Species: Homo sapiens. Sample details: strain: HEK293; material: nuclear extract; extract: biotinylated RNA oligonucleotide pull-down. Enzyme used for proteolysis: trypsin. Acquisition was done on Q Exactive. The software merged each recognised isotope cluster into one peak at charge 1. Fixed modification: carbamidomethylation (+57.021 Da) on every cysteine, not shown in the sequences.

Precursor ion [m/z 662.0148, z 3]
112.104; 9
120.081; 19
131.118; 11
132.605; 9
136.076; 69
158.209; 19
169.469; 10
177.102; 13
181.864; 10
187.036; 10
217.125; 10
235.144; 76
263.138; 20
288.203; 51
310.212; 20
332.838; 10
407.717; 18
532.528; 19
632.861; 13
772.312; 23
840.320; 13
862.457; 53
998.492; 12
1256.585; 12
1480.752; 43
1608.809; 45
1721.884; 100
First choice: YVLQGFFRPSETVGDLR
Certainty: high
Mods: none | Explained intensity: 59% | Bond coverage: 4 of 16 | From protein: Tether containing UBX domain for GLUT4 (ASPSCR1, Q9BZE9) | Precursor neutral mass: 1983.023 Da
Fragment annotation: 120.081 F immonium, 136.076 Y immonium, 235.144 a2+, 263.138 b2+, 288.203 y2+, 1480.752 y13+, 1608.809 y14+, 1721.884 y15+